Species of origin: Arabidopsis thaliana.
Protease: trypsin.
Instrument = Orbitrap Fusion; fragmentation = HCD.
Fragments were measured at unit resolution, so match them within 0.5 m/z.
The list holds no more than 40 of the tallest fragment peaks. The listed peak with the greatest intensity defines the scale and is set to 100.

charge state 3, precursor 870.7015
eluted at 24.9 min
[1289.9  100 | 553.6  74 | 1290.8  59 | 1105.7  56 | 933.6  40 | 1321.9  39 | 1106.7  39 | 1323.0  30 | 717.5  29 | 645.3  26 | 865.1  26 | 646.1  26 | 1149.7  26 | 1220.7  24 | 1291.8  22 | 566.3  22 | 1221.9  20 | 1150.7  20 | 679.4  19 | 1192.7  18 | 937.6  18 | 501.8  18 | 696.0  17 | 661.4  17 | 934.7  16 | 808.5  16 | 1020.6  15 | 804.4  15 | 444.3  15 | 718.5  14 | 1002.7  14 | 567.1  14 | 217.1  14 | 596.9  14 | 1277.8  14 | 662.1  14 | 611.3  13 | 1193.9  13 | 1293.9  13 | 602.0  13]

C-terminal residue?
K (lysine).

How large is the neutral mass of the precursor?
2609.083 Da, calculated as (m/z − 1.00728) × 3.

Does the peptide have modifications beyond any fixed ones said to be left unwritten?
None to report.

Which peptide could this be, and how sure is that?
1. RDTAGSESESEATPSPAEESGSGEDK	high, 99%

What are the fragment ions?
444.3 b4; 553.6 y11(2+); 596.9 y12(2+); 645.3 y13(2+); 661.4 b13(2+) or y7-18; 679.4 y7; 696.0 y14(2+); 717.5 b7; 718.5 b7 isotope; 804.4 b8; 808.5 y8; 865.1 precursor-18(3+); 933.6 b9; 934.7 b9 isotope; 937.6 y9; 1002.7 b10-18; 1020.6 b10; 1105.7 y11; 1106.7 y11 isotope; 1149.7 b11; 1150.7 b11 isotope; 1192.7 y12; 1193.9 y12 isotope; 1220.7 b12; 1221.9 b12 isotope; 1289.9 y13; 1290.8 y13 isotope; 1321.9 b13; 1323.0 b13 isotope